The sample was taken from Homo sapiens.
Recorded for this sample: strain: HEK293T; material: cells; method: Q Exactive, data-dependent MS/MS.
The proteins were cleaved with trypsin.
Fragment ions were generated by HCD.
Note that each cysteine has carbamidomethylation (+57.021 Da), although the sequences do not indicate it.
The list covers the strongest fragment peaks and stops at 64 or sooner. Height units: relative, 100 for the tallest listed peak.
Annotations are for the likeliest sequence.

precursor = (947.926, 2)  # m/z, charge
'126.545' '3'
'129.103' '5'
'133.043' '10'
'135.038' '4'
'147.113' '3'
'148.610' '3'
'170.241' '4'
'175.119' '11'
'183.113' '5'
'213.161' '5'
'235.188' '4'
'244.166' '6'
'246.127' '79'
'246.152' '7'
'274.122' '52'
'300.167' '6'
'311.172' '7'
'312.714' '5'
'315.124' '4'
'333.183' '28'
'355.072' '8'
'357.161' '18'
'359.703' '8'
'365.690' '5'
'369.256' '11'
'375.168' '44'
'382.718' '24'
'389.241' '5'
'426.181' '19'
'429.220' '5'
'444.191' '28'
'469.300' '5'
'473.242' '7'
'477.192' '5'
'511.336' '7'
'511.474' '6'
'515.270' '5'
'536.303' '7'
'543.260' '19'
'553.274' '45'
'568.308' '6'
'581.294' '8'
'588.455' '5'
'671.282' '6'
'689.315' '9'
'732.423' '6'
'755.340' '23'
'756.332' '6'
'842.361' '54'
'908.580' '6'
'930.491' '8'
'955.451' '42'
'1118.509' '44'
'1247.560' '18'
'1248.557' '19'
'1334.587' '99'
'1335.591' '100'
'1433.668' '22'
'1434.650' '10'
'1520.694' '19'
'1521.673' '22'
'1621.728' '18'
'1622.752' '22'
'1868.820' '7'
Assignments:
  133.043 a1
  175.119 y1
  246.127 a2
  246.152 y2
  274.122 b2
  357.161 b3-H2O
  375.168 b3
  444.191 b4-H2O
  543.260 b5-H2O
  553.274 y5
  755.340 y7
  842.361 y8
  955.451 y9
  1118.509 y10
  1247.560 y11
  1248.557 y11+i
  1334.587 y12
  1335.591 y12+i
  1433.668 y13
  1520.694 y14
  1621.728 y15
Hits:
1. CLTSVSEYISSDGSYAR (confidence 99%)
Modified residues: only the fixed ones; Share of listed intensity explained: 69%; Species: Homo sapiens